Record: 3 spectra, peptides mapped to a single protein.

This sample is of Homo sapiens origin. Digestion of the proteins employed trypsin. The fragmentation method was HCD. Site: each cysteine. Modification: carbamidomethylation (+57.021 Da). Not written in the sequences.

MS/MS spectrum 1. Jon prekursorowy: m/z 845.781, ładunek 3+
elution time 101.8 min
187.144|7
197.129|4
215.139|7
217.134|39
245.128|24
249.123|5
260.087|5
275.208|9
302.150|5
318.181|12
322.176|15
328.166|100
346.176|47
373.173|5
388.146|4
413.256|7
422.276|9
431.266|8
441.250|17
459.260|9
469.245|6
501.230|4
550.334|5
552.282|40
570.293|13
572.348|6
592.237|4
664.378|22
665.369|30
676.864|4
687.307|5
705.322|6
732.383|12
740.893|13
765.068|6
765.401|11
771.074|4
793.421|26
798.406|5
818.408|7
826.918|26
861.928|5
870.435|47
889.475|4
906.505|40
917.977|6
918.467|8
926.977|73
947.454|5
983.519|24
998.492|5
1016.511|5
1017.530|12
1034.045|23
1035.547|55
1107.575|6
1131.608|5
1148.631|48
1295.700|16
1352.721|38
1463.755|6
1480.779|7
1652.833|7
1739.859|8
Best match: (-17.03)-QIPFTILSGDQGFLELENQFKK (confidence 99%)
Identified fragments:
y2: 275.208
y3: 422.276
y4: 550.334
y5: 664.378
y6: 793.421
y7: 906.505
y8: 1035.547
y9: 1148.631
y10: 1295.700
y11: 1352.721
y11(2+): 676.864
y12: 1480.779
y12(2+): 740.893
y13(2+): 798.406
y14: 1652.833
y14(2+): 826.918
y15: 1739.859
y15(2+): 870.435
y16(2+): 926.977
y17(2+): 983.519
y18(2+): 1034.045
y19(2+): 1107.575
y20(3+): 771.074
b3: 322.176
b4: 469.245
b5: 570.293
y7-NH3: 889.475
y8-H2O: 1017.530
y9-NH3: 1131.608
y12-NH3: 1463.755
y12-NH3(2+): 732.383
y14-NH3(2+): 818.408
y15-NH3(2+): 861.928
y16-H2O(2+): 917.977
y16-NH3(2+): 918.467
b5-H2O: 552.282
b6-H2O: 665.369
a2: 197.129
a4: 441.250
int. TI-CO: 187.144
int. TI: 215.139
int. PF-CO: 217.134
int. PF: 245.128
int. FT: 249.123
int. SGD: 260.087
int. GFL: 318.181
int. PFT-H2O: 328.166
int. PFT: 346.176
int. LSGD: 373.173
int. SGDQ: 388.146
int. IPFT: 459.260
int. PFTIL: 572.348

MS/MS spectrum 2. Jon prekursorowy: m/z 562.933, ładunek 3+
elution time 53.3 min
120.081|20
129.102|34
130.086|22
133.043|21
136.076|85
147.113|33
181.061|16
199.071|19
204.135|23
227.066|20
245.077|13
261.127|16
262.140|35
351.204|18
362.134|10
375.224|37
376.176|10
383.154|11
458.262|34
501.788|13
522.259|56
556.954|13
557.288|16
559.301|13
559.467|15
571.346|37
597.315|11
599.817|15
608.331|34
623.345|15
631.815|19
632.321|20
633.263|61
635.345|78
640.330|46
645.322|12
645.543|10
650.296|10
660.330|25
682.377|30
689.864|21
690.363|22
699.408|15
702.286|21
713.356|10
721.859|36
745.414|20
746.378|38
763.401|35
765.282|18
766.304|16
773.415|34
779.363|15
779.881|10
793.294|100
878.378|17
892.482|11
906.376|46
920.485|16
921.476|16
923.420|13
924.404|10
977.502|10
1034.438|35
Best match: EDYSRCLQIM(+15.99)LDK (confidence 99%)
Identified fragments:
y1: 147.113
y2: 262.140
y3: 375.224
y4: 522.259
y5: 635.345
y6: 763.401
y10(2+): 640.330
y11(2+): 721.859
b2: 245.077
y1-H2O: 129.102
y1-NH3: 130.086
y4-CH4SO: 458.262
y5-CH4SO: 571.346
y6-CH4SO: 699.408
y6-NH3: 746.378
y10-CH4SO(2+): 608.331
y10-NH3(2+): 631.815
y11-CH4SO(2+): 689.864
b2-H2O: 227.066
b5-H2O: 633.263
b6-H2O: 793.294
b7-H2O: 906.376
b8-H2O: 1034.438
int. IM(+15.99): 261.127
C(cam) immonium: 133.043
Y immonium: 136.076
y10-NH3(2+)+i: 632.321
y11-CH4SO(2+)+i: 690.363

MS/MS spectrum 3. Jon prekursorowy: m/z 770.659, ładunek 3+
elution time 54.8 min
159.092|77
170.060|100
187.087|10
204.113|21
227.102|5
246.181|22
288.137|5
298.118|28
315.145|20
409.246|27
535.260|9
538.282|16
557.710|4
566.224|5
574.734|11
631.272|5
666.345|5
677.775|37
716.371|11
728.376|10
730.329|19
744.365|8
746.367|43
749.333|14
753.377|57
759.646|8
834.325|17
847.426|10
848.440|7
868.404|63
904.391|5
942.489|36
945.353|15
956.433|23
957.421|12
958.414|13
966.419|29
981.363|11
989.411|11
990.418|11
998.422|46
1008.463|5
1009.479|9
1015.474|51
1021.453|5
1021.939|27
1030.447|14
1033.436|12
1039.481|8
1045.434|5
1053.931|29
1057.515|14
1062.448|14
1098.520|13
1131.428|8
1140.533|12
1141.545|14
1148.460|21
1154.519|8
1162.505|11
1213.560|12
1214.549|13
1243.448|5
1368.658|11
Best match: WQCRICEDM(+15.99)FDSQEYVK (confidence 99%)
Identified fragments:
y2: 246.181
y3: 409.246
y4: 538.282
y5: 666.345
y6: 753.377
y7: 868.404
y8: 1015.474
y9: 1162.505
y15(2+): 998.422
y16(2+): 1062.448
b2: 315.145
b4: 631.272
b5: 744.365
b6: 904.391
b7: 1033.436
b8: 1148.460
b8(2+): 574.734
y15-CH4SO(2+): 966.419
y15-H2O(2+): 989.411
y16-CH4SO(2+): 1030.447
y16-NH3(2+): 1053.931
b2-NH3: 298.118
b8-NH3: 1131.428
b8-NH3(2+): 566.224
W immonium: 159.092

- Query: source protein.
  E3 SUMO-protein ligase ZNF451 (ZNF451, Q9Y4E5).

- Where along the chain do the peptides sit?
  WQCRICEDMFDSQEYVK (606-622), EDYSRCLQIMLDK (736-748), QIPFTILSGDQGFLELENQFKK (972-993).

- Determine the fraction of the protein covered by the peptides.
  Residues covered: 52; residues in the protein: 1061; coverage: 5%.